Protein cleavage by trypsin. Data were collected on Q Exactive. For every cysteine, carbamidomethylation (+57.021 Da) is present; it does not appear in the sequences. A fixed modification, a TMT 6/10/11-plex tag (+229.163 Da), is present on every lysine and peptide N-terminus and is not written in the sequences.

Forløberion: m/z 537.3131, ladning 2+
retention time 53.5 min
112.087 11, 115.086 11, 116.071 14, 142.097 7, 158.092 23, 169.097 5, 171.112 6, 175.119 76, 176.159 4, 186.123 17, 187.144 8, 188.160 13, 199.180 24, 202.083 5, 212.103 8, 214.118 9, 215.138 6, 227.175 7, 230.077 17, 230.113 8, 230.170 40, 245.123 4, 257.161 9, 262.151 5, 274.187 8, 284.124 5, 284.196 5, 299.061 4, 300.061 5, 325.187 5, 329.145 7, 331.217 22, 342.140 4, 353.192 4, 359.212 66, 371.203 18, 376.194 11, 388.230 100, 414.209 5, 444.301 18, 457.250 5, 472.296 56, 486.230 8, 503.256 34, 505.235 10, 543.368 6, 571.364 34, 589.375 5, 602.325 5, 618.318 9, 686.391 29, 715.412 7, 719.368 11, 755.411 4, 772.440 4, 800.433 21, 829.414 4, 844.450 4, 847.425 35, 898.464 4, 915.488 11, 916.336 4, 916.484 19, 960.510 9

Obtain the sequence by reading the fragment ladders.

Precursor neutral mass is 1072.612 Da (m/z 537.3131, charge state 2+).

y ladder, read from the C-terminal end, beginning with water plus a proton (19.018):
y1 175.119: +156.101 = R
y2 274.187: +99.068 = V
y3 388.230: +114.043 = N
y4 503.256: +115.026 = perhaps D
y5 602.325: +99.069 = V
y6 715.412: +113.087 = L/I
Gap from the last y ion to MH+: 358.21 = E with the terminal +229.16

The b-ion series, read from the N-terminus, with a start of 1.007 (one proton):
b1 359.212: +358.205 = E with the terminal +229.16
b2 472.296: +113.084 = L/I
b3 571.364: +99.068 = V
b4 686.391: +115.027 = perhaps D
b5 800.433: +114.042 = N
From the last b ion to the whole peptide (MH+, less water): 255.18 = a gap that fits R + V (order open)

Putting the steps together: ELV<115.027>NVR. This is not a full sequence. Each L may be isoleucine.

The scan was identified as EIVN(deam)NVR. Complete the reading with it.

115.027 = N(deam) (calculated 115.027)
The whole peptide comes to 1072.608 Da, against 1072.612 measured.

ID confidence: very strong
Labelled peaks:
112.087: imm(R-NH3)
158.092: y1-NH3
175.119: y1
186.123: NV-CO internal
202.083: N(deam)N-CO internal
214.118: NV internal
230.077: N(deam)N internal
230.170: whole tag
257.161: y2-NH3
274.187: y2
329.145: VN(deam)N internal
331.217: a1
359.212: b1
371.203: y3-NH3
388.230: y3
444.301: a2
472.296: b2
486.230: y4-NH3
503.256: y4
543.368: a3
571.364: b3
602.325: y5
686.391: b4
715.412: y6
772.440: a5
800.433: b5